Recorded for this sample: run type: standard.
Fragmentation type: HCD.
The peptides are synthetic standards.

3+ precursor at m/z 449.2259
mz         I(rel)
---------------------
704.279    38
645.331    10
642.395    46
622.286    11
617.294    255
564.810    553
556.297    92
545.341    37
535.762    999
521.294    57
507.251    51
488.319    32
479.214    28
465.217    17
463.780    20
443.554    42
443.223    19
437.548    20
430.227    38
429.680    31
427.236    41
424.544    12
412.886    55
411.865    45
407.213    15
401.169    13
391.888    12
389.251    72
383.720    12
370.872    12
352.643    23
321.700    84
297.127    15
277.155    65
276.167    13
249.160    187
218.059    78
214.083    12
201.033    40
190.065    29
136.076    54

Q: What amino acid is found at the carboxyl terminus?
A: Arginine, written R.

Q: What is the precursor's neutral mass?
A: The m/z less the proton mass (1.00728), all multiplied by 3, is 1344.656 Da.

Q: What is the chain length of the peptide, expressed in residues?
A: Its length is 12 residues.

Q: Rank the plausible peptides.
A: GC(cam)SDRQPGVLTR - 0.99

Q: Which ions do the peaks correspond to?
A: 190.065 -> a2, 218.059 -> b2, 276.167 -> y2, 321.700 -> y6^2, 352.643 -> b6^2, 389.251 -> y3, 401.169 -> b7^2, 429.680 -> b8^2, 443.223 -> p-H2O^3, 443.554 -> p-NH3^3, 463.780 -> y8^2, 479.214 -> b9^2, 488.319 -> y4, 521.294 -> y9^2, 535.762 -> b10^2, 545.341 -> y5, 556.297 -> y10-NH3^2, 564.810 -> y10^2, 642.395 -> y6, 704.279 -> b6

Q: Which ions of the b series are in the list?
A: b2, b6, b7, b8, b9 and b10.

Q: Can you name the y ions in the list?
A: y2, y3, y4, y5, y6, y8, y9 and y10.